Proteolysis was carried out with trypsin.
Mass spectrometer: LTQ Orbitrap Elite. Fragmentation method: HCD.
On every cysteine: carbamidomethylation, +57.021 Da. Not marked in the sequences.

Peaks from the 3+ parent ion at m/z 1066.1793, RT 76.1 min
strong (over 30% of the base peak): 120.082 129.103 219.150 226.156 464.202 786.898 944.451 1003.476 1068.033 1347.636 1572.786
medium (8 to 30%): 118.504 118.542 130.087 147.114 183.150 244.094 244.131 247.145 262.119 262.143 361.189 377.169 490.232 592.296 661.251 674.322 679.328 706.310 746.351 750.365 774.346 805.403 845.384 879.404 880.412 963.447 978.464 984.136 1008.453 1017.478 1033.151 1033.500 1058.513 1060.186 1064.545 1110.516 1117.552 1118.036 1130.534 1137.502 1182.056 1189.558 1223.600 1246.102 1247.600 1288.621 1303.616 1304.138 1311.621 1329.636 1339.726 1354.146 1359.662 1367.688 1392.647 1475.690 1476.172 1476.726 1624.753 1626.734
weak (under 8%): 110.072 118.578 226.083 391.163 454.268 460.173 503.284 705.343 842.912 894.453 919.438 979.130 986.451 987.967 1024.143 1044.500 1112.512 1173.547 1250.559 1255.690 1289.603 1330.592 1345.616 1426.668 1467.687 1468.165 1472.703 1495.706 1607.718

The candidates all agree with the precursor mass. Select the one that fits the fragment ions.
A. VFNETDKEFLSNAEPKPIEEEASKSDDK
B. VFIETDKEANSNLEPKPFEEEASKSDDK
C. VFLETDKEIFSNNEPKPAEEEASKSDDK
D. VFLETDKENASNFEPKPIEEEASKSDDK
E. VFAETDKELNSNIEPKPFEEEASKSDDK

A fits best. Counting the matched b and y ions gives 29 for A, 15 for B, 16 for C, 21 for D and 13 for E.

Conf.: confident
Assigned peaks: 147.114 -> y1; 262.143 -> y2; 377.169 -> y3; 464.202 -> y4; 592.296 -> y5; 679.328 -> y6; 750.365 -> y7; 879.404 -> y8; 1008.453 -> y9; 1137.502 -> y10; 1347.636 -> y12; 674.322 -> y12 2+; 1572.786 -> y14; 786.898 -> y14 2+; 1117.552 -> y20 2+; 1182.056 -> y21 2+; 1246.102 -> y22 2+; 1303.616 -> y23 2+; 1354.146 -> y24 2+; 1475.690 -> y26 2+; 984.136 -> y26 3+; 247.145 -> b2; 361.189 -> b3; 490.232 -> b4; 706.310 -> b6; 963.447 -> b8; 1110.516 -> b9; 1223.600 -> b10; 1495.706 -> b13; 1624.753 -> b14; 129.103 -> y1-H2O; 130.087 -> y1-NH3; 244.131 -> y2-H2O; 1329.636 -> y12-H2O; 1330.592 -> y12-NH3; 842.912 -> y15-NH3 2+; 978.464 -> y18-H2O 2+; 1173.547 -> y21-NH3 2+; 1607.718 -> b14-NH3; 219.150 -> a2; 1060.186 -> precursor-H2O 3+; 226.083 -> internal NE-H2O; 226.156 -> internal PK; 244.094 -> internal NE; 262.119 -> internal FN; 391.163 -> internal FNE; 460.173 -> internal NETD; 120.082 -> imm F; 880.412 -> y8 isotope
Likely also present: YSTGDHLAVWPSNSDENIK/2 at m/z 1067.00, with 503.284 -> y4; 705.343 -> y6; 774.346 -> b7; 845.384 -> b8; 944.451 -> b9; 1003.476 -> y9; 1130.534 -> b10; 1189.558 -> y10; 1288.621 -> y11; 1359.662 -> y12